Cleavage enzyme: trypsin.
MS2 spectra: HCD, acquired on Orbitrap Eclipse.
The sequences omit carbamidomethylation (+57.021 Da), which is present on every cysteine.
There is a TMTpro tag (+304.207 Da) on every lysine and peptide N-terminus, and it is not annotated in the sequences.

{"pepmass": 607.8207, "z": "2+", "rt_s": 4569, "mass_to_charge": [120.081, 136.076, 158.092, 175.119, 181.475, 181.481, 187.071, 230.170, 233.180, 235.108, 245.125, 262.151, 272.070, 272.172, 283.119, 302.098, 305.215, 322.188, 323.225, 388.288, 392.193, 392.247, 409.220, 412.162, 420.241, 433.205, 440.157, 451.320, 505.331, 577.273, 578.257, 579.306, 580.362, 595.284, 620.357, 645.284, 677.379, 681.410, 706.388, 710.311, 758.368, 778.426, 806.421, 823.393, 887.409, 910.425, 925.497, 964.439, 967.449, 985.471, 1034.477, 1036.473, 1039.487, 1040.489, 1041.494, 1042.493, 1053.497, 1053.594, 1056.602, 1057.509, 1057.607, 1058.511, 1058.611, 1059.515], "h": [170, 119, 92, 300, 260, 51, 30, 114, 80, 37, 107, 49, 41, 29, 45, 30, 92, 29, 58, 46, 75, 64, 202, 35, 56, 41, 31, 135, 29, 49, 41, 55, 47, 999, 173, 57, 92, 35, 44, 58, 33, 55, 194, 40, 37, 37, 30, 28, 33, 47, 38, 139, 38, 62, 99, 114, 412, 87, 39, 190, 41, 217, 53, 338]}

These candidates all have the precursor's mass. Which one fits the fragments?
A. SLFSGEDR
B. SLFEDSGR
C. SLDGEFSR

C = SLDGEFSR.

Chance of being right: 99%
Interpreted peaks: 595.28: y5, 175.12: y1, 409.22: y3, 806.42: b5, 620.36: b3, 120.08: Imm-F, 245.13: y2-NH3, 677.38: b4, 158.09: y1-NH3, 305.22: tag ion, 392.19: y3-NH3, 392.25: b1, 710.31: y6, 778.43: a5, 262.15: y2, 577.27: y5-H2O, 578.26: y5-NH3, 823.39: y7, 235.11: FS internal, 302.10: DGE internal, 187.07: GE internal, 505.33: b2